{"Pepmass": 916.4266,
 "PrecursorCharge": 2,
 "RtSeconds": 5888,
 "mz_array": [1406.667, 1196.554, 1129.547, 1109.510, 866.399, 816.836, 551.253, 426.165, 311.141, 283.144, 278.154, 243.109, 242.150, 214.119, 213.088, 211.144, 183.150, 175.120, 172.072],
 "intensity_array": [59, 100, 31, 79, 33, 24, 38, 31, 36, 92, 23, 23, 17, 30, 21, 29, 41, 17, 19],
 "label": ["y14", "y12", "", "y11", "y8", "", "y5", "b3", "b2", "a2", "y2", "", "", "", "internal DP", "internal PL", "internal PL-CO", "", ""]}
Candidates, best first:
  FYDPLSGSVSLDGTDMK | very likely
Monoisotopic mass: 1830.8346 Da
Mass error: +2.2 ppm
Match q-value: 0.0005
Stretches of unproven order: F1-Y2, P4-L5, G7-V9, S10-D12, G13-D15, M16-K17

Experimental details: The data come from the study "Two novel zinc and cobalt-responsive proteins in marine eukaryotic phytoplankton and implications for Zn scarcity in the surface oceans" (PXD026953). Recorded for this sample: organism: Thalassiosira pseudonana; strain: CCMP1335; material: whole cells; treatment: cobalt added (no zinc); time: log phase; medium: EDTA-buffered trace metal seawater medium. Protease: trypsin. The mass spectrometer used for acquisition was Q Exactive.